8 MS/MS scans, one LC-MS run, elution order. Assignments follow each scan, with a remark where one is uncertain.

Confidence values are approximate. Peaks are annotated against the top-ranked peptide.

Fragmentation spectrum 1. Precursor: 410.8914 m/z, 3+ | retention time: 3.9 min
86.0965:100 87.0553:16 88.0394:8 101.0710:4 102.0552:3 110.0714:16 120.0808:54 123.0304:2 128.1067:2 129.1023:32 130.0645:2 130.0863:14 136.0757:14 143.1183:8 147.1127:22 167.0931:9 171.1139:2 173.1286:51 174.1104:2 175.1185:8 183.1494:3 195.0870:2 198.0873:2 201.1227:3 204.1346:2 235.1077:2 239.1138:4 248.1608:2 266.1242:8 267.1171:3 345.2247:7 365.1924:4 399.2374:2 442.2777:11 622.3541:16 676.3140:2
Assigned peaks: 147.1127: y1 +K, 204.1346: y2 +G, 167.0931: y3(2+) +E, 399.2374: b4, 129.1023: y1-H2O, 130.0863: y1-NH3, 86.0965: imm. L/I, 88.0394: imm. D, 102.0552: imm. E
First choice: GDIIEISGLEGK - likely, 80%
Measured neutral mass: 1229.652 Da

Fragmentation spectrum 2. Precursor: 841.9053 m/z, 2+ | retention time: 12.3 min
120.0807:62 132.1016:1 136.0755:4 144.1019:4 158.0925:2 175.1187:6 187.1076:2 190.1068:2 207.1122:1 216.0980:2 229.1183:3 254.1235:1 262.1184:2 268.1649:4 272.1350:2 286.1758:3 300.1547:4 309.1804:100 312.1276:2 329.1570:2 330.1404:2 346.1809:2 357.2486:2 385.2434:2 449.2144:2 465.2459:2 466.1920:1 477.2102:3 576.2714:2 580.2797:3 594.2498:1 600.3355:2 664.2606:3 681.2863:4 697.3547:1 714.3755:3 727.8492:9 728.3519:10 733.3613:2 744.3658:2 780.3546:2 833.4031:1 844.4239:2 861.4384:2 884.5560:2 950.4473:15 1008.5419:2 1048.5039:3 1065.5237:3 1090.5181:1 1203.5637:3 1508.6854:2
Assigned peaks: 175.1187: y1 +R, 346.1809: y3 +GN, 580.2797: y5 +AY, 950.4473: y8 +PSW, 727.8492: y12(2+), 229.1183: b2 +LD, 300.1547: b3 +A, 733.3613: b6 +YNR, 1508.6854: b13, 158.0925: y1-NH3, 272.1350: y2-NH3, 329.1570: y3-NH3, 1203.5637: y10-NH3, 136.0755: imm. Y, 728.3519: y12(2+) M+1
First choice: LDAYNRPSWAYGNR - probable, 90%
Calculated monoisotopic mass: 1681.7961 Da; Bond coverage: 6 of 13; Measured neutral mass: 1681.796 Da; Order not shown by the fragments: L1-D2, Y4-R6, P7-W9, A10-Y11, G12-N13

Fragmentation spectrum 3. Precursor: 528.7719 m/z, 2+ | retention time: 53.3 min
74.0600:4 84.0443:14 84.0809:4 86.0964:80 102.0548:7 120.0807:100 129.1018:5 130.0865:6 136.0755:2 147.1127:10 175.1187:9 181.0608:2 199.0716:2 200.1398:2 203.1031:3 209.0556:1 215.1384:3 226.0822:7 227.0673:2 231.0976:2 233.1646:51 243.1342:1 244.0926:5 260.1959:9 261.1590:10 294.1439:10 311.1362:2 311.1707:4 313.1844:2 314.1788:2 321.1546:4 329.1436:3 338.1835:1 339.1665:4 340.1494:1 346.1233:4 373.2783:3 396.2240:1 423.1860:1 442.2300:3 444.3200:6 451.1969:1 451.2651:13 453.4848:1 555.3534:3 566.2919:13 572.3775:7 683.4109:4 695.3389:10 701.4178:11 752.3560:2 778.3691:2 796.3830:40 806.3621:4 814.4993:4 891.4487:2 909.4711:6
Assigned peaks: 175.1187: y1 +R, 338.1835: y2 +Y, 451.2651: y3 +L, 566.2919: y4 +D, 695.3389: y5 +E, 796.3830: y6 +T, 909.4711: y7 +L, 261.1590: b2 +FL, 321.1546: y2-NH3, 339.1665: y5-H2O(2+), 778.3691: y6-H2O, 891.4487: y7-H2O, 233.1646: a2, 203.1031: internal TE-CO, 215.1384: internal LT, 231.0976: internal TE, 346.1233: internal TED, 74.0600: imm. T, 84.0443: imm. E-H2O, 86.0964: imm. L/I, 102.0548: imm. E, 120.0807: imm. F, 136.0755: imm. Y
First choice: FLTEDLYR - confident, 99%
Calculated monoisotopic mass: 1055.5288 Da; Bond coverage: 7 of 7; Measured neutral mass: 1055.529 Da; Order not shown by the fragments: none

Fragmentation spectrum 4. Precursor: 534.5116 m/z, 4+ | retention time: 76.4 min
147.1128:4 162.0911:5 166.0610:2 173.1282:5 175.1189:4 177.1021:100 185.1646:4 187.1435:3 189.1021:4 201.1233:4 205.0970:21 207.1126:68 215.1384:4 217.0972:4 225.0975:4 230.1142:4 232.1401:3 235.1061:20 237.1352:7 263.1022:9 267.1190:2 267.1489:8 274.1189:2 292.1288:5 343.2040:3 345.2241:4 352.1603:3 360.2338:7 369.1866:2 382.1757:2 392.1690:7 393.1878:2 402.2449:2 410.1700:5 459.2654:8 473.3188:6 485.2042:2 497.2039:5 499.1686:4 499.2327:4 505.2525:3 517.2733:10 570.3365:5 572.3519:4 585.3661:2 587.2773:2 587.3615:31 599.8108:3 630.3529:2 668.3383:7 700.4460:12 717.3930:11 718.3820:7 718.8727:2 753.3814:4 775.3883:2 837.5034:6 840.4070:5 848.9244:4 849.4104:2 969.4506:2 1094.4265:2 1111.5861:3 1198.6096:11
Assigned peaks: 147.1128: y1 +K, 360.2338: y3 +GR, 473.3188: y4 +L, 587.3615: y5 +N, 700.4460: y6 +I, 837.5034: y7 +H, 1111.5861: y9 +NC(cam), 1198.6096: y10 +S, 599.8108: y10(2+), 668.3383: y11(2+) +H, 775.3883: y13(2+) +DV, 848.9244: y14(2+) +F, 205.0970: b2 +GF, 292.1288: b3 +S, 570.3365: y5-NH3, 840.4070: y14-NH3(2+), 274.1189: b3-H2O, 177.1021: a2, 207.1126: internal FS-CO, 217.0972: internal FS-H2O, 225.0975: internal HS, 235.1061: internal FS, 237.1352: internal VH, 263.1022: internal FD, 352.1603: internal DVH, 382.1757: internal FSF, 410.1700: internal FFD, 497.2039: internal SFFD, 499.1686: internal HSNC(cam), 499.2327: internal FDVH
First choice: GFSFFDVHSNC(cam)HINLGRK - confident, 99%
Calculated monoisotopic mass: 2134.0167 Da; Bond coverage: 13 of 17; Measured neutral mass: 2134.017 Da; Order not shown by the fragments: G1-F2, D6-V7, N10-C11, G16-R17

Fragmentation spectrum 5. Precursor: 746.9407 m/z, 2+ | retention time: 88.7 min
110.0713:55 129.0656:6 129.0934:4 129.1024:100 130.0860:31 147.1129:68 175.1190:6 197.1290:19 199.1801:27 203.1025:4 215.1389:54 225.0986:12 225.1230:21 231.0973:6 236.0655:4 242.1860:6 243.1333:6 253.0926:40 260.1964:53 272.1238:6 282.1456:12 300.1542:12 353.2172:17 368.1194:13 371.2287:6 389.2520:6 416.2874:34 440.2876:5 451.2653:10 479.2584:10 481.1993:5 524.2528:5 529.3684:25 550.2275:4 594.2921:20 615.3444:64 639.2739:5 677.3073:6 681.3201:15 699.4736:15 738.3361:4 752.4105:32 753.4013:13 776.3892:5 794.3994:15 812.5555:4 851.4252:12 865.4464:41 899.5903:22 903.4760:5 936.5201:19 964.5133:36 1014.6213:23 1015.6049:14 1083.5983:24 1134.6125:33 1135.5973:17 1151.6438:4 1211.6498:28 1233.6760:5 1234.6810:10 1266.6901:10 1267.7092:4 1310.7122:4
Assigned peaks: 147.1129: y1 +K, 260.1964: y2 +I, 416.2874: y4 +GV, 529.3684: y5 +I, 699.4736: y7 +AV, 812.5555: y8 +I, 899.5903: y9 +S, 1014.6213: y10 +D, 1266.6901: y12 +DH, 479.2584: b4, 594.2921: b5 +D, 681.3201: b6 +S, 794.3994: b7 +I, 865.4464: b8 +A, 964.5133: b9 +V, 1134.6125: b11 +IG, 1233.6760: b12 +V, 129.1024: y1-H2O, 130.0860: y1-NH3, 242.1860: y2-H2O, 776.3892: b7-H2O, 199.1801: a2, 451.2653: a4, 936.5201: a9, 225.0986: internal DH-CO, 253.0926: internal DH, 368.1194: internal DHD, 371.2287: internal SIAV, 481.1993: internal LDHD, 110.0713: imm. H, 1135.5973: b11 M+1, 1267.7092: y12 M+1
First choice: ILDHDSIAVIGVIK - confident, 99%
Calculated monoisotopic mass: 1491.8661 Da; Bond coverage: 11 of 13; Measured neutral mass: 1491.867 Da; Order not shown by the fragments: D3-H4

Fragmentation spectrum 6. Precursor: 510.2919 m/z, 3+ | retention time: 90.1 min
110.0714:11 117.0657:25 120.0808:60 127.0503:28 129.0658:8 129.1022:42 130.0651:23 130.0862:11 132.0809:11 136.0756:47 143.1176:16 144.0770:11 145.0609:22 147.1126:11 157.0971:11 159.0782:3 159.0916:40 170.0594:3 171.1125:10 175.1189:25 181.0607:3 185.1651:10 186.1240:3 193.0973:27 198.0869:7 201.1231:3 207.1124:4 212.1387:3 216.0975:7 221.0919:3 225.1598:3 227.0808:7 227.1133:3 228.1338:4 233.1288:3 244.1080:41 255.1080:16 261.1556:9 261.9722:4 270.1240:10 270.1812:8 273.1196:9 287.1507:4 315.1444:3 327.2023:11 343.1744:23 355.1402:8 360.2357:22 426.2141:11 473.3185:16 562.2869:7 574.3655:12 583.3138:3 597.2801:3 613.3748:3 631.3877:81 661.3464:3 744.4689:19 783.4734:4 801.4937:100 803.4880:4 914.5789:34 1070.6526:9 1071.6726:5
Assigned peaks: 175.1189: y1 +R, 360.2357: y3 +GK, 473.3185: y4 +I, 574.3655: y5 +T, 631.3877: y6 +G, 744.4689: y7 +L, 801.4937: y8 +G, 914.5789: y9 +I, 145.0609: b2 +GS, 273.1196: b3 +Q, 613.3748: y6-H2O, 127.0503: b2-H2O, 255.1080: b3-H2O, 597.2801: b6-H2O, 117.0657: a2, 129.1022: internal GV-CO, 143.1176: internal IG-CO, 157.0971: internal GV, 159.0782: internal GT, 171.1125: internal IG, 186.1240: internal GK, 198.0869: internal SQ-H2O, 216.0975: internal SQ, 228.1338: internal GLG, 244.1080: internal WG, 270.1812: internal GVI, 287.1507: internal QW-CO, 315.1444: internal QW, 327.2023: internal GVIG, 343.1744: internal WGV, 159.0916: imm. W
First choice: GSQWGVIGLGTIGKR - confident, 99%
Calculated monoisotopic mass: 1527.8522 Da; Bond coverage: 10 of 14; Measured neutral mass: 1527.854 Da; Order not shown by the fragments: G1-S2, W4-V6, G13-K14

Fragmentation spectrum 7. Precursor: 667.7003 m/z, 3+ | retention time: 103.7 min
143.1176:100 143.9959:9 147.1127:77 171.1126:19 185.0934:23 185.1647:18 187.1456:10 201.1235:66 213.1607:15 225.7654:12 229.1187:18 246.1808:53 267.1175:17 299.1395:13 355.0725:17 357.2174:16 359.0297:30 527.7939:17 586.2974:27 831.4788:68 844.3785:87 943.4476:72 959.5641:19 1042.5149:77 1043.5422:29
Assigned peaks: 147.1127: y1 +K, 246.1808: y2 +V, 831.4788: y7, 844.3785: b7, 943.4476: b8 +V, 1042.5149: b9 +V, 357.2174: y3-H2O, 201.1235: internal EV-CO, 229.1187: internal EV
First choice: SEDRLNEVVKTELLEVK - probable, 90%
Calculated monoisotopic mass: 2000.0790 Da; Bond coverage: 6 of 16; Measured neutral mass: 2000.079 Da; Order not shown by the fragments: S1-E7, T11-E15

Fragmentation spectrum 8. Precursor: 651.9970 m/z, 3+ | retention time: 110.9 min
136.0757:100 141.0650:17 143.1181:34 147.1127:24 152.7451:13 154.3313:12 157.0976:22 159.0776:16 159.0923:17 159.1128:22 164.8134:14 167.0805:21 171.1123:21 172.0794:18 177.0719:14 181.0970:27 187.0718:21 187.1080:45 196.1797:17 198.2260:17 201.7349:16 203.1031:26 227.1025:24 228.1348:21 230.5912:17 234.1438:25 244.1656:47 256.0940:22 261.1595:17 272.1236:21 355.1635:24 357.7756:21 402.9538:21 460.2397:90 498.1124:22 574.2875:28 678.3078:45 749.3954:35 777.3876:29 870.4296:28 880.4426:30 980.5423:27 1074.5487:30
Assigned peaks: 147.1127: y1 +K, 234.1438: y2 +S, 460.2397: y4 +PE, 678.3078: y6 +SM, 777.3876: y7 +V, 1074.5487: y10 +PSL, 749.3954: b7, 880.4426: b8 +M
First choice: ENAHALLMPSLVSMPESK - probable, 90%
Calculated monoisotopic mass: 1952.9700 Da; Bond coverage: 7 of 17; Measured neutral mass: 1952.969 Da; Order not shown by the fragments: E1-L7, P9-L11, S13-M14, P15-E16

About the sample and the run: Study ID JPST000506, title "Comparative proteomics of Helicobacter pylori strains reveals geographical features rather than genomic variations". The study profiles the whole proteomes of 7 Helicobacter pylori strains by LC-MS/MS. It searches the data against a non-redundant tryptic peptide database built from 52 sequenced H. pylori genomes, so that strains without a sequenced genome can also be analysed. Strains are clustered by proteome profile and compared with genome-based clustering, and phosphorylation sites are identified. enzyme=trypsin.